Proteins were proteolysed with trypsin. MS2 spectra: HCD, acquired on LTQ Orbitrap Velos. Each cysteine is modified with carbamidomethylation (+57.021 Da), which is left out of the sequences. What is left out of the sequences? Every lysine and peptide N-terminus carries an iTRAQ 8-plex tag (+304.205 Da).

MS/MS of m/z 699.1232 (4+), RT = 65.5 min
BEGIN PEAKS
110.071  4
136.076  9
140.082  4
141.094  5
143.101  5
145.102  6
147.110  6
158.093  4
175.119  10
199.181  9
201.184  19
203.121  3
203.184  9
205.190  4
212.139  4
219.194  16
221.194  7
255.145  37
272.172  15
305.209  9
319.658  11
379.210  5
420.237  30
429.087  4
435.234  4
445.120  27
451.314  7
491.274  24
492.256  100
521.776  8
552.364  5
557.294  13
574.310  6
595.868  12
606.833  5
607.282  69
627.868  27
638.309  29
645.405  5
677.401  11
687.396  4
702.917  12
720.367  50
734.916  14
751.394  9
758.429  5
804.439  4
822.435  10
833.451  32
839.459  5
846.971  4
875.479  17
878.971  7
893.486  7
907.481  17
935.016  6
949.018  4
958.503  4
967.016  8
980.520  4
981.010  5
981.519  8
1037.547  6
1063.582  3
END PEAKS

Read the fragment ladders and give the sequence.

The 4+ precursor ion, m/z 699.1232, has neutral mass 2792.464 Da.

y series, read from the C-terminus, starting from water plus a proton (19.018):
y1 175.119: +156.101 = R
y2 272.172: +97.053 = P
y3 435.234: +163.062 = Y
y4 492.256: +57.022 = G
y5 607.282: +115.026 = D
y6 720.367: +113.085 = L/I
y7 833.451: +113.084 = L/I
y8 980.520: +147.069 = F
y9 1037.547: +57.027 = G
Final y -> MH+: 1755.92 = a stretch of undetermined residues

The b series goes from the N-terminus, and its starting value is a proton (1.007):
b1 420.237: +419.230 = D with the terminal +304.21
b2 491.274: +71.037 = A
b3 638.309: +147.035 = M(+15.99)
b4 751.394: +113.085 = L/I
b5 822.435: +71.041 = A

Between the cleavages of b 822.435 and y 1037.547, by the precursor mass: 934.50 = a stretch of undetermined residues

These steps get as far as DAM[Oxidation]LA(934.50 Da)GFLLDGYPR, leaving the gaps open. Any L could be I.

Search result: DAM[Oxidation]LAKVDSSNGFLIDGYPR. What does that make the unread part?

- K[iTRAQ8plex]VDSSN: calculated 934.503, observed 934.50
The whole peptide comes to 2792.463 Da, against 2792.464 measured.

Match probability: 99%
Matched peaks: 136.076 is Y immonium, 158.093 is y1-17, 175.119 is y1, 255.145 is y2-17, 272.172 is y2, 305.209 is cleaved tag, 420.237 is b1, 435.234 is y3, 491.274 is b2, 492.256 is y4, 574.310 is b3-64, 607.282 is y5, 627.868 is b6^2+, 638.309 is b3, 677.401 is b7^2+, 687.396 is b4-64, 720.367 is y6, 734.916 is b8^2+, 751.394 is b4, 758.429 is b5-64, 822.435 is b5, 833.451 is y7, 878.971 is b11^2+, 907.481 is b12^2+, 980.520 is y8, 981.010 is b13^2+, 981.519 is b13^2+ iso1, 1037.547 is y9